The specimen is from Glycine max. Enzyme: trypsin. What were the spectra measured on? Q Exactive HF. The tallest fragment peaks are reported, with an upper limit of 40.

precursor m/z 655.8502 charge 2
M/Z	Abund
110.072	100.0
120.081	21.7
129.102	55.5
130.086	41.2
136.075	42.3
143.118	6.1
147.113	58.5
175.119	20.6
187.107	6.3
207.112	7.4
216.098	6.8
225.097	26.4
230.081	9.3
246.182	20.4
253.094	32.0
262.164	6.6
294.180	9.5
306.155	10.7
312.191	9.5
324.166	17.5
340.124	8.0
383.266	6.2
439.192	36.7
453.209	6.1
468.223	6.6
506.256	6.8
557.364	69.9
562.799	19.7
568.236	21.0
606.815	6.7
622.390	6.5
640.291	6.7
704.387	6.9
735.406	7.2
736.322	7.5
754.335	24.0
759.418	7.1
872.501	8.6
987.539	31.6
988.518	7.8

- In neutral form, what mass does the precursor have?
  The value is 1309.686 Da, the product of (m/z − 1.00728) and 2.

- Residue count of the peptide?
  12 amino acid residues.

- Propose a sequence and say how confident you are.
  VSHDISDPTLVK
Chance of being right: 99%
Next best: none found

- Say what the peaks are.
  y1 147.113; y2 246.182; y5 557.364; y7 759.418; y8 872.501; y9 987.539; y10++ 562.799; b2 187.107; b3 324.166; b4 439.192; b7 754.335; y1-H2O 129.102; y1-NH3 130.086; b3-H2O 306.155; b7-H2O 736.322; int. SH 225.097; int. HD 253.094; int. PTL-H2O 294.180; int. PTL 312.191; int. SHD 340.124; int. SHDI 453.209; H immonium 110.072

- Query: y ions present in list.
  y1, y2, y5, y7, y8, y9 and y10.

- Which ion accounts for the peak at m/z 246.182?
  You are looking at y2 at m/z 246.182, which corresponds to the last 2 residues (VK), charge 1+.

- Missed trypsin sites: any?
  None.

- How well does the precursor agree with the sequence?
  With a calculated m/z of 655.8512, the error comes to -1.5 ppm.